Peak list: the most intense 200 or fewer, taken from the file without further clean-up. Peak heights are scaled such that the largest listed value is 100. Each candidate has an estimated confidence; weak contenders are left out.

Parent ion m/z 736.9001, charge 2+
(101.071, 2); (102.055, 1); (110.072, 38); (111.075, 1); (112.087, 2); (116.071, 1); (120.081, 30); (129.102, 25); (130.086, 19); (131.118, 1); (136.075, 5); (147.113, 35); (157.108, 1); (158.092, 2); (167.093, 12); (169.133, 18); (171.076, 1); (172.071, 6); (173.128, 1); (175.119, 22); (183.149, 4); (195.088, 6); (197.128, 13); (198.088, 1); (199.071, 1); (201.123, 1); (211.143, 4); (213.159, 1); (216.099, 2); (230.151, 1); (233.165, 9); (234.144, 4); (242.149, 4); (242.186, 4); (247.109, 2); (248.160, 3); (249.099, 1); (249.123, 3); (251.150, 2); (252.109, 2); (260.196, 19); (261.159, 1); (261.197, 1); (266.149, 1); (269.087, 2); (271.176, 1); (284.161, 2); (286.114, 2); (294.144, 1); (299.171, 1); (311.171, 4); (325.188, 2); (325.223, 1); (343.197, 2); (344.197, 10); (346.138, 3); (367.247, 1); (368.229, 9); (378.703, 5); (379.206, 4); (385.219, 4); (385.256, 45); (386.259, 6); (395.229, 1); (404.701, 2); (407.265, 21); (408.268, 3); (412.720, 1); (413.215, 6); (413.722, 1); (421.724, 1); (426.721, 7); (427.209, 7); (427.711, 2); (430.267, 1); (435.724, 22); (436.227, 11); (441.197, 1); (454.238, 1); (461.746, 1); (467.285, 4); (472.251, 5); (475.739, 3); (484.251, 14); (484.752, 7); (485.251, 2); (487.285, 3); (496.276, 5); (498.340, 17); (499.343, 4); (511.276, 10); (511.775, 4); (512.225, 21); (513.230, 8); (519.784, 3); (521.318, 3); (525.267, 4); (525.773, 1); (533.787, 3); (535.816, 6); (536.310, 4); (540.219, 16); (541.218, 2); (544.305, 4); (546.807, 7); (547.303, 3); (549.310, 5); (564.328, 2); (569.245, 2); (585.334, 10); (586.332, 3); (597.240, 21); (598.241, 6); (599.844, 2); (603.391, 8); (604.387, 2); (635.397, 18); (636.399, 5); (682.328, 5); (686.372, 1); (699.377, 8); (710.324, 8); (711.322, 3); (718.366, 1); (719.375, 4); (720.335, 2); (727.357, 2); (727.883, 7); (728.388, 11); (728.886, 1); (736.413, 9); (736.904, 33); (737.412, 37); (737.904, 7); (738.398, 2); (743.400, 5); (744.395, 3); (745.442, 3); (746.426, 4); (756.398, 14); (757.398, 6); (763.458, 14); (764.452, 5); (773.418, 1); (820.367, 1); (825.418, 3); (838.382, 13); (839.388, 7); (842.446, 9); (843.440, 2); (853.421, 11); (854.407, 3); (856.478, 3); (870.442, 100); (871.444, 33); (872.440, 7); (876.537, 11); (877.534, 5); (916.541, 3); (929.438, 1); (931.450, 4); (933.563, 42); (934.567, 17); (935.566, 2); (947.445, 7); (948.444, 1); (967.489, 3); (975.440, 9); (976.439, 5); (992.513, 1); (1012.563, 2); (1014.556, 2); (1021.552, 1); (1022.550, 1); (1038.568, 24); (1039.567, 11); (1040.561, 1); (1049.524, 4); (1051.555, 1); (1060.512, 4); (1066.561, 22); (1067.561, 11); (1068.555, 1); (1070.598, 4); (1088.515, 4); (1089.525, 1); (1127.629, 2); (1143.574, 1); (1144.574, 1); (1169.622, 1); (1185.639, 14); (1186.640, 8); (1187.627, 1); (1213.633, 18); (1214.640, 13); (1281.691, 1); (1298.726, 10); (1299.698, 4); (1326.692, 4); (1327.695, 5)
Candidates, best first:
  [Gln->pyro-Glu]-QYAGHGLQHLPLR | high, 90%
Modifications: cyclisation to pyroglutamate on the N-terminus | Monoisotopic mass: 1471.7684 Da | Matched intensity: 33% | Backbone bonds with an ion: 10 of 12 | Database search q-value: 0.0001 | Organism: Neurospora crassa | Precursor neutral mass: 1471.786 Da | Residues the ladder does not order: Q1-Y2, P11-L12
Peak assignments: [(101.071, "immonium Q"), (110.072, "immonium H"), (111.075, "immonium H 13C"), (112.087, "immonium R-NH3"), (136.075, "immonium Y"), (157.108, "y1-H2O"), (158.092, "y1-NH3"), (175.119, "y1"), (247.109, "a2"), (252.109, "int GHG"), (271.176, "y2-NH3"), (299.171, "int GLQ"), (346.138, "b3"), (367.247, "y3-H2O"), (368.229, "y3-NH3"), (379.206, "int LQH"), (385.256, "y3"), (386.259, "y3 13C"), (430.267, "y7-NH3^2"), (436.227, "int HGLQ"), (467.285, "y8^2"), (498.340, "y4"), (499.343, "y4 13C"), (512.225, "a5"), (513.230, "a5 13C"), (535.816, "y9^2"), (540.219, "b5"), (541.218, "b5 13C"), (564.328, "y10^2"), (569.245, "a6"), (597.240, "b6"), (598.241, "b6 13C"), (599.844, "y11^2"), (635.397, "y5"), (636.399, "y5 13C"), (682.328, "a7"), (710.324, "b7"), (711.322, "b7 13C"), (727.883, "prec-H2O^2"), (728.388, "prec-NH3^2"), (728.886, "prec-NH3^2 13C"), (746.426, "y6-NH3"), (763.458, "y6"), (820.367, "b8-H2O"), (838.382, "b8"), (839.388, "b8 13C"), (876.537, "y7"), (877.534, "y7 13C"), (916.541, "y8-NH3"), (933.563, "y8"), (934.567, "y8 13C"), (935.566, "y8 13C2"), (947.445, "a9"), (948.444, "a9 13C"), (975.440, "b9"), (976.439, "b9 13C"), (1088.515, "b10"), (1089.525, "b10 13C"), (1127.629, "y10")]

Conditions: Material from Neurospora crassa was analysed. Sample conditions: strain: FGSC 2489; genotype: wild type; medium: Vogel's salts, pre-grown on 2% sucrose; treatment: glucomannodextrins; dose: 2 mM; time: 2 minute. Protease: trypsin. Acquisition instrument: Q Exactive.